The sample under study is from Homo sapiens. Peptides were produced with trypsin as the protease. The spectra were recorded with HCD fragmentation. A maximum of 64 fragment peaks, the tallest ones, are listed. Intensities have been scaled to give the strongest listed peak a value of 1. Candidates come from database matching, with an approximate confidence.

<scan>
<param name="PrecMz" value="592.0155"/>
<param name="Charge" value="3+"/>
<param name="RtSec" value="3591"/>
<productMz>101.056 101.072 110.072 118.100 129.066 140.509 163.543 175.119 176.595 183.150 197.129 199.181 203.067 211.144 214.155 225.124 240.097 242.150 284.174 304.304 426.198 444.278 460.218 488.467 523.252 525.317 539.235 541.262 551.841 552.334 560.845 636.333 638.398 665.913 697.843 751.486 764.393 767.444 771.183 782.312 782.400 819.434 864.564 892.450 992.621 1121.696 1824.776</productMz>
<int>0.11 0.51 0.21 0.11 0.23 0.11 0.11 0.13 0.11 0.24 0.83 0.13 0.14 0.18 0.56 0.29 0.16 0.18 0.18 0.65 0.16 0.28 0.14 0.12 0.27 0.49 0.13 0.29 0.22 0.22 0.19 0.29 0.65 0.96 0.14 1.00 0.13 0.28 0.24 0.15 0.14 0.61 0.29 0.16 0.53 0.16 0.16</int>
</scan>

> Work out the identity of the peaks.
y6 at 751.486; y11(2+) at 665.913; y5 at 638.398; a2 at 214.155; y8 at 992.621; a1 at 101.072; y4 at 525.317; b5 at 541.262; b6-H2O at 636.333; y7 at 864.564; b2-NH3 at 225.124; b5-H2O at 523.252; internal PI-CO at 183.150; y9-NH3(2+) at 552.334; immonium H at 110.072; y9(2+) at 560.845; internal PI at 211.144; y2 at 284.174; b2 at 242.150; b4-H2O at 426.198; b8-H2O at 892.450; b7 at 782.400; internal SD at 203.067; b7-H2O at 764.393

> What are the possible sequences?
QISDPIQQILIQLHK [confident, 99%]

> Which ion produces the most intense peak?
Peak at m/z 751.486, assigned y6: the last 6 residues (LIQLHK), charge 1+.

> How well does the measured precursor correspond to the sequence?
The m/z should be 592.0122 in theory, so the error is +5.5 ppm.

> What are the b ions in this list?
b2, b5 and b7.

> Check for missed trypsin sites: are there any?
There are none.